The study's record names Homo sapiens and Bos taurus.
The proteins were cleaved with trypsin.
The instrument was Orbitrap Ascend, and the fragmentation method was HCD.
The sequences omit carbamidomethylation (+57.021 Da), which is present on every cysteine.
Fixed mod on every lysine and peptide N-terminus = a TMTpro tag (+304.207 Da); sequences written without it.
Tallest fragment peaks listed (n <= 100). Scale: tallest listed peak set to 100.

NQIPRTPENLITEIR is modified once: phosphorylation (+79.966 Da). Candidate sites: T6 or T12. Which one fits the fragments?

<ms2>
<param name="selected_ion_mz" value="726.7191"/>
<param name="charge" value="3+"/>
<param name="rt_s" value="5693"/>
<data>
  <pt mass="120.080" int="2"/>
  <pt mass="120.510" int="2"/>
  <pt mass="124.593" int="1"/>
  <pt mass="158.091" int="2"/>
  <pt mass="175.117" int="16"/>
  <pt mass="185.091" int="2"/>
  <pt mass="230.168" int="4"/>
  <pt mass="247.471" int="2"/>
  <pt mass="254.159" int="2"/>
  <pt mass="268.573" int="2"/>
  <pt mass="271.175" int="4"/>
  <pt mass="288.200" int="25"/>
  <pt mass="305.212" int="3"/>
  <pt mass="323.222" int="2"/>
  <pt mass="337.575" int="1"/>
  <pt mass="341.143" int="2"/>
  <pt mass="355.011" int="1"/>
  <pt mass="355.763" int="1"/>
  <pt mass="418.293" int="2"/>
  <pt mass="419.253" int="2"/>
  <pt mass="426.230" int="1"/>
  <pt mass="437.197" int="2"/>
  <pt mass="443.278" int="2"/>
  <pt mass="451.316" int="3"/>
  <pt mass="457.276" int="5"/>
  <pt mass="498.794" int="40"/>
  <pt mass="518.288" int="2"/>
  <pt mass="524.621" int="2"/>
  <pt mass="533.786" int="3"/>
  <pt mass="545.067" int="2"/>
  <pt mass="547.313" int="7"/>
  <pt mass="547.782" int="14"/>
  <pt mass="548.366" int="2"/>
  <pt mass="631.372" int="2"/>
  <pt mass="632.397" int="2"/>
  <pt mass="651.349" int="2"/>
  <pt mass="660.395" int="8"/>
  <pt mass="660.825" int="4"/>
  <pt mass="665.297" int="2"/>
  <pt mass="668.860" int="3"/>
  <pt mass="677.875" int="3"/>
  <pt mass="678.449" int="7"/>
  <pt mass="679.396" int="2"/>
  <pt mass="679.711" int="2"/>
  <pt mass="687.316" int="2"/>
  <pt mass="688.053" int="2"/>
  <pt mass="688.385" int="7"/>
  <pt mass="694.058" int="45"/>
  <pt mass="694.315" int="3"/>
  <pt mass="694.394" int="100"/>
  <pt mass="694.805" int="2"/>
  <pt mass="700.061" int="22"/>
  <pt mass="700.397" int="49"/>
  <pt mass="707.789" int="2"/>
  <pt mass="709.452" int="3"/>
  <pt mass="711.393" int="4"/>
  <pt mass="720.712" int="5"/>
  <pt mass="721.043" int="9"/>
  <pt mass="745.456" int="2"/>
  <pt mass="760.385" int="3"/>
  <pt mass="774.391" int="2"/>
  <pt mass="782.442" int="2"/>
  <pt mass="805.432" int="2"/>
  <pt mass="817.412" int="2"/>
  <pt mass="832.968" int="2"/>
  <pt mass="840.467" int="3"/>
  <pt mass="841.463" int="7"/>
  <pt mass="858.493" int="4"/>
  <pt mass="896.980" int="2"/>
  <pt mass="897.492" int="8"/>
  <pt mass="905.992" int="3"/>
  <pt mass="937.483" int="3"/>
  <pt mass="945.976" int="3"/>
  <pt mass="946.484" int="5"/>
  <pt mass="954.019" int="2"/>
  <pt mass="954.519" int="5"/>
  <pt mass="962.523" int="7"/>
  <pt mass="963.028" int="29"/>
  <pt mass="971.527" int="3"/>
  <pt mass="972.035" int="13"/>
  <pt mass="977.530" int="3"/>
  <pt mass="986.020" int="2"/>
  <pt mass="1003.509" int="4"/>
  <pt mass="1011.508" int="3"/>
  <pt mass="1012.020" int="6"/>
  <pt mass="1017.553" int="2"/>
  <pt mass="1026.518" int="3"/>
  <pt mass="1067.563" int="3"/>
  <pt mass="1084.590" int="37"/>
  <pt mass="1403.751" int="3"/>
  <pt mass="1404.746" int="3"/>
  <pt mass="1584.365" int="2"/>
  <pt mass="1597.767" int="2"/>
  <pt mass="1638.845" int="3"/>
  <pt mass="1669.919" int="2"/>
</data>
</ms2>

Evidence: b6++ at 547.782, y7 at 858.493 and y9 at 1084.590. Fits T6. Does not fit T12. Answer: T6 (NQIPRT(ph)PENLITEIR).

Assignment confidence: high, 99%
Marked peaks:
175.117	y1
288.200	y2
518.288	y4
631.372	y5
858.493	y7
1084.590	y9
419.253	b1
547.313	b2
660.395	b3
457.276	b5++
547.782	b6++
660.825	b8++
774.391	b10++
945.976	b13++
158.091	y1-NH3
271.175	y2-NH3
841.463	y7-NH3
1067.563	y9-NH3
498.794	b6-H3PO4++
668.860	b9-H3PO4++
632.397	a3
694.058	precursor-H3PO4+++
720.712	precursor-H2O+++
721.043	precursor-NH3+++
341.143	int PEN
305.212	intact tag
694.394	precursor-H3PO4+++ iso1
946.484	b13++ iso1